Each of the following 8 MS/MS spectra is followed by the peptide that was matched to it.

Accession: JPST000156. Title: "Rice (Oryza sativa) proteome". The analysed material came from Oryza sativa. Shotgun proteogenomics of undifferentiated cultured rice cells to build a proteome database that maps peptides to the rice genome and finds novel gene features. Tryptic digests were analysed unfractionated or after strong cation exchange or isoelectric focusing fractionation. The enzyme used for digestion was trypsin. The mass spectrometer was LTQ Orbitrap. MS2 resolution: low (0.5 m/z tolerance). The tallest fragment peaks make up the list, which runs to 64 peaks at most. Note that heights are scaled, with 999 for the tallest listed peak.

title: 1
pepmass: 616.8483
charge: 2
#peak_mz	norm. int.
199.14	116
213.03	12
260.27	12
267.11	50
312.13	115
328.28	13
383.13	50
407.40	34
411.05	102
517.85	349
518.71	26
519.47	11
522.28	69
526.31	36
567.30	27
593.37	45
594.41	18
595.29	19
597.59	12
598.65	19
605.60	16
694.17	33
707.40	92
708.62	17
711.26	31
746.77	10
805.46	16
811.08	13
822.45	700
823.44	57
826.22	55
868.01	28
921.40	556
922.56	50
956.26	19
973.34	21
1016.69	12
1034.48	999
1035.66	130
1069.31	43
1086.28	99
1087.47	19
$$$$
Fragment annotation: 407.40 [y3 +FLK]; 522.28 [y4 +D]; 593.37 [y5 +A]; 707.40 [y6 +N]; 822.45 [y7 +D]; 921.40 [y8 +V]; 1034.48 [y9 +L]; 517.85 [y9++]; 567.30 [y10++ +V]; 199.14 [b2 +VV]; 312.13 [b3 +L]; 411.05 [b4 +V]; 526.31 [b5 +D]; 711.26 [b7 +NA]; 826.22 [b8 +D]; 973.34 [b9 +F]; 1086.28 [b10 +L]; 694.17 [b7-NH3]; 383.13 [a4]; 594.41 [y5 13C]; 823.44 [y7 13C]; 922.56 [y8 13C]; 1035.66 [y9 13C]; 1087.47 [b10 13C]
Peptide: VVLVDNADFLK
Match probability: 99%
Mods: none
Calculated mass: 1231.6812 Da
Mass error: +0.7 ppm
Neutral mass: 1231.682 Da

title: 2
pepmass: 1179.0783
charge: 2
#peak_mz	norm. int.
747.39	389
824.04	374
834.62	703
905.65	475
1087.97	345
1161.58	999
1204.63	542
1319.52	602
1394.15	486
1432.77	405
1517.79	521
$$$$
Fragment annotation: 747.39 [y7]; 834.62 [y8 +S]; 905.65 [y9 +A]; 1204.63 [y12 +GLE]; 1319.52 [y13 +D]; 1432.77 [y14 +I]
Peptide: YEAVIDAYIDGLEASGLSDLSR
Match probability: 90%
Mods: none
Calculated mass: 2356.1434 Da
Mass error: -0.6 ppm
Neutral mass: 2356.142 Da

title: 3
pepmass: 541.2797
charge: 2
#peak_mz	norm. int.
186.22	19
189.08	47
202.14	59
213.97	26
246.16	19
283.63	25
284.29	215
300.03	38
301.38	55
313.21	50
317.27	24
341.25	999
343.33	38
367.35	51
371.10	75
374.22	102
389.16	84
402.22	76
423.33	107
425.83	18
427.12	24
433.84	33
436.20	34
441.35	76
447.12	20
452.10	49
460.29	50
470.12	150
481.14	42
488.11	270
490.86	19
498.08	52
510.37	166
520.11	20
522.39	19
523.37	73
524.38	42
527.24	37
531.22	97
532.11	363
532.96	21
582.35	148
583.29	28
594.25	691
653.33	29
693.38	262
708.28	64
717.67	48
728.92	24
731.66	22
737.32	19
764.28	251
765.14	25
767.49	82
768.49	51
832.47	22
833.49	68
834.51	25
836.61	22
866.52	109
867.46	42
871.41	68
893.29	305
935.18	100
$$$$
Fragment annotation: 246.16 [y2 +VK]; 317.27 [y3 +A]; 374.22 [y4 +G]; 594.25 [y6 +GY]; 693.38 [y7 +V]; 764.28 [y8 +A]; 893.29 [y9 +E]; 189.08 [b2 +TS]; 389.16 [b4 +EA]; 488.11 [b5 +V]; 708.28 [b7 +GY]; 935.18 [b10 +GAV]; 371.10 [b4-H2O]; 470.12 [b5-H2O]; 527.24 [b6-H2O]; 532.11 [prec-H2O++]
Peptide: TSEAVGYGAVK
Match probability: 99%
Mods: none
Calculated mass: 1080.5451 Da
Mass error: -0.3 ppm
Source protein: arginine--tRNA ligase (Os05g0163000, Q0DKH7)
Neutral mass: 1080.545 Da

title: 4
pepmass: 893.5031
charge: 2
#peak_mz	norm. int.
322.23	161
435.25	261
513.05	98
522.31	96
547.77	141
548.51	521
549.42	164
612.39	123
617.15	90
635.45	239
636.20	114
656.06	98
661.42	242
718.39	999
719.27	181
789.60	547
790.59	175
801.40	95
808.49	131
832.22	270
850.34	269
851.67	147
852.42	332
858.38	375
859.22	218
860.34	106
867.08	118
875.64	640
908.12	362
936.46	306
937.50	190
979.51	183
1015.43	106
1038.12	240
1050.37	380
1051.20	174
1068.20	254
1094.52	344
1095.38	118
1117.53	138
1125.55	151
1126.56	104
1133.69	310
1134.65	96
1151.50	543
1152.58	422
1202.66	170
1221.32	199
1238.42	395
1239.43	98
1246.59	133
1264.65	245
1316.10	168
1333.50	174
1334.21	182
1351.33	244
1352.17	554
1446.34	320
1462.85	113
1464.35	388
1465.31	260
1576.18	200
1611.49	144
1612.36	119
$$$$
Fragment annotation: 322.23 [y2 +FR]; 435.25 [y3 +L]; 548.51 [y4 +L]; 661.42 [y5 +L]; 718.39 [y6 +G]; 789.60 [y7 +A]; 936.46 [y8 +F]; 1094.52 [y10 +GT]; 547.77 [y10++]; 1151.50 [y11 +G]; 1264.65 [y12 +L]; 808.49 [y15++ +YST]; 522.31 [b5]; 635.45 [b6 +L]; 850.34 [b9 +GGT]; 1125.55 [b12 +FAG]; 1238.42 [b13 +L]; 1246.59 [y12-H2O]; 617.15 [b6-H2O]; 832.22 [b9-H2O]; 979.51 [b10-H2O]; 1050.37 [b11-H2O]; 1333.50 [b14-H2O]; 549.42 [y4 13C]; 719.27 [y6 13C]; 790.59 [y7 13C]; 937.50 [y8 13C]; 1051.20 [b11-H2O 13C]; 1095.38 [y10 13C]; 1126.56 [b12 13C]; 1152.58 [y11 13C]; 1239.43 [b13 13C]
Peptide: VAYSTLGGTFAGLLLFR
Match probability: 99%
Mods: none
Calculated mass: 1784.9825 Da
Mass error: +5.1 ppm
Source protein: Os03g0840900 protein (Os03g0840900, A0A0P0W5D0)
Neutral mass: 1784.992 Da

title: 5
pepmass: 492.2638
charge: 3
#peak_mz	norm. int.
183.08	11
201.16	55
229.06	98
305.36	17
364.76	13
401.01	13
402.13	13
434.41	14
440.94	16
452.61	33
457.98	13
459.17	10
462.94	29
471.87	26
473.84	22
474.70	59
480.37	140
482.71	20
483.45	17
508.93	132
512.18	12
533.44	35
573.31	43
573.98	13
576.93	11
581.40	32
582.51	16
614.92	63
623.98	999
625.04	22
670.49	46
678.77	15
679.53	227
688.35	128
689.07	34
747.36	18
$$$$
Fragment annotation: 533.44 [y5]; 452.61 [y8++ +RDV]; 508.93 [y9++ +I]; 573.31 [y10++ +E]; 623.98 [y11++ +T]; 688.35 [y12++ +E]; 229.06 [b2 +VE]; 471.87 [b8++]; 614.92 [y11-H2O++]; 679.53 [y12-H2O++]; 462.94 [b8-H2O++]; 201.16 [a2]
Peptide: VETEIRDVVEASK
Match probability: 99%
Mods: none
Calculated mass: 1473.7675 Da
Mass error: +1.4 ppm
Neutral mass: 1473.770 Da

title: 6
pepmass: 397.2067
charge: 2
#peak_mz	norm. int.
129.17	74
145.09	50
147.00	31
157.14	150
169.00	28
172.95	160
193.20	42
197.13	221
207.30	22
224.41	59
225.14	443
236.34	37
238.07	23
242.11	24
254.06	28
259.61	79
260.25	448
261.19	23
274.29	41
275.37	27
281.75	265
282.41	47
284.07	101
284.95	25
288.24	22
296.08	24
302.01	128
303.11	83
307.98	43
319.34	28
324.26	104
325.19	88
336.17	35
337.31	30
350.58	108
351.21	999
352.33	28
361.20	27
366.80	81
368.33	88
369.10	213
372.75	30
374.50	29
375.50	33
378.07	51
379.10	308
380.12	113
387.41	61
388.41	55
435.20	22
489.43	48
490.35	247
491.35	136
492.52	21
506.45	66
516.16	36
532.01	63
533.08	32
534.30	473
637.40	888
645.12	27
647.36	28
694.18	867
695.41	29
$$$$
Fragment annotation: 260.25 [y2 +LK]; 490.35 [y4 +DD]; 637.40 [y5 +F]; 157.14 [b2 +VG]; 534.30 [b5 +FDD]; 647.36 [b6 +L]
Peptide: VGFDDLK
Match probability: 99%
Mods: none
Calculated mass: 792.4018 Da
Mass error: -3.7 ppm
Source protein: Os03g0310800 protein (Os03g0310800, A3AHA0)
Neutral mass: 792.399 Da

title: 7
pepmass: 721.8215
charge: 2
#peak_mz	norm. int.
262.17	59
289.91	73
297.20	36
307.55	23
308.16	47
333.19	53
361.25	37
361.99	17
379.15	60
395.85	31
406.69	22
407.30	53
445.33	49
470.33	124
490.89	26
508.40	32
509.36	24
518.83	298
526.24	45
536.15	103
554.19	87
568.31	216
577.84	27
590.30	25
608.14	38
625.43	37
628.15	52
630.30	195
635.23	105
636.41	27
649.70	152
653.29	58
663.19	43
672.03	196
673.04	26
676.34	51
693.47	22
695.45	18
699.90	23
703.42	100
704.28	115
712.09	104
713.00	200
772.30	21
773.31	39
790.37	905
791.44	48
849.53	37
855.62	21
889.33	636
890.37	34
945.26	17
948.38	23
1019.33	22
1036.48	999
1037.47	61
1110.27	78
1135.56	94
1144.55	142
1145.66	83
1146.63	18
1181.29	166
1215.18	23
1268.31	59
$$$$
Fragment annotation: 262.17 [y2 +SR]; 333.19 [y3 +A]; 470.33 [y4 +H]; 630.30 [y5 +C(+57.02)]; 790.37 [y6 +C(+57.02)]; 395.85 [y6++]; 889.33 [y7 +V]; 445.33 [y7++]; 1036.48 [y8 +F]; 518.83 [y8++]; 1135.56 [y9 +V]; 568.31 [y9++]; 649.70 [y10++ +Y]; 693.47 [y11++ +S]; 308.16 [b3 +GSY]; 407.30 [b4 +V]; 554.19 [b5 +F]; 653.29 [b6 +V]; 1181.29 [b10]; 772.30 [y6-H2O]; 773.31 [y6-NH3]; 536.15 [b5-H2O]; 379.15 [a4]; 526.24 [a5]; 625.43 [a6]; 635.23 [b6-H2O or b11++]; 713.00 [prec-H2O++]; 791.44 [y6 13C]; 890.37 [y7 13C]; 1037.47 [y8 13C]
Peptide: GSYVFVC(+57.02)C(+57.02)HASR
Match probability: 99%
Mods: carbamidomethylation on C7 and carbamidomethylation on C8
Calculated mass: 1441.6231 Da
Mass error: +3.7 ppm
Neutral mass: 1441.628 Da

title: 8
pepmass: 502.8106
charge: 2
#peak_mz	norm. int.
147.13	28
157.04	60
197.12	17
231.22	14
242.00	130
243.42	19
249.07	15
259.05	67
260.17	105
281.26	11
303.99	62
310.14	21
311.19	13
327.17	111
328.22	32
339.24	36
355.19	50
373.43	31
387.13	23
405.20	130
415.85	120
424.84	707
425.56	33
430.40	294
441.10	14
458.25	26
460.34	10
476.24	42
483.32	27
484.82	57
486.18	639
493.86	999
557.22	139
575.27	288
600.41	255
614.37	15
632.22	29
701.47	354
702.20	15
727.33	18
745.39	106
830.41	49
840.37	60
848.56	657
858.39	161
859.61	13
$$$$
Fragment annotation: 147.13 [y1 +K]; 260.17 [y2 +L]; 430.40 [y4 +GL]; 600.41 [y6 +VA]; 701.47 [y7 +T]; 848.56 [y8 +F]; 424.84 [y8++]; 157.04 [b2 +GV]; 405.20 [b4 +FT]; 575.27 [b6 +VA]; 632.22 [b7 +G]; 745.39 [b8 +L]; 858.39 [b9 +L]; 355.19 [y3-H2O]; 483.32 [y5-H2O]; 415.85 [y8-H2O++]; 387.13 [b4-H2O]; 486.18 [b5-H2O]; 557.22 [b6-H2O]; 840.37 [b9-H2O]; 476.24 [a5]; 493.86 [prec-H2O++]
Peptide: GVFTVAGLLK
Match probability: 99%
Mods: none
Calculated mass: 1003.6066 Da
Mass error: +0.0 ppm
Neutral mass: 1003.607 Da